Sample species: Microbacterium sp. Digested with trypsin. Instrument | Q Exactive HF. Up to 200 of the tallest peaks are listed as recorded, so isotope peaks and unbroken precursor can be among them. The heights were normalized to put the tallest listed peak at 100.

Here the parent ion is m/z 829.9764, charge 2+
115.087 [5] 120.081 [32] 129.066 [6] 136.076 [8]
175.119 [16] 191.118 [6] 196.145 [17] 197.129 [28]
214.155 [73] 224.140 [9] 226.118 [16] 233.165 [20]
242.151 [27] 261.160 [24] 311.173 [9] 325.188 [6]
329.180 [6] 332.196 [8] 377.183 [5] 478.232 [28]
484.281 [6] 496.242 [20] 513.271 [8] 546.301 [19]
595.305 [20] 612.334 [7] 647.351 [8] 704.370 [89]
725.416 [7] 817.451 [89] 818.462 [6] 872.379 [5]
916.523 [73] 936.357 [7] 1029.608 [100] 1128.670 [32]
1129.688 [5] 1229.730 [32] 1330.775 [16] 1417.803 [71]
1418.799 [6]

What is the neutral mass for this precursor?
It is 1657.938 Da, since (m/z − 1.00728) × 2 gives that value.

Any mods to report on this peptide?
No modification to report.

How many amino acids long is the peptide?
17 residues.

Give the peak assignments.
- 175.12: y1 +R
- 546.30: y6
- 647.35: y7 +T
- 704.37: y8 +G
- 817.45: y9 +I
- 916.52: y10 +V
- 1029.61: y11 +L
- 1128.67: y12 +V
- 1229.73: y13 +T
- 1330.78: y14 +T
- 1417.80: y15 +S
- 242.15: b2 +QI
- 329.18: b3 +S
- 224.14: b2-H2O
- 311.17: b3-H2O
- 513.27: b5-H2O
- 612.33: b6-H2O
- 725.42: b7-H2O
- 214.16: a2
- 818.46: y9 isotope
- 1418.80: y15 isotope

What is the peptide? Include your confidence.
* QISTTVLVIGTGGSGLR 99%

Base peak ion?
That's y11 at m/z 1029.608, in other words the last 11 residues (LVIGTGGSGLR), charge 1+.

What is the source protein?
L-aspartate oxidase (MLI01_29640, A0A4Y4BB79, Microbacterium maritypicum), residues 7 to 23 (not unique: other genes encoding it, 1).

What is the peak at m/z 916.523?
The annotation at m/z 916.523 is y10, which stands for the last 10 residues (VIGTGGSGLR), charge 1+.

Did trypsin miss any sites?
There are none.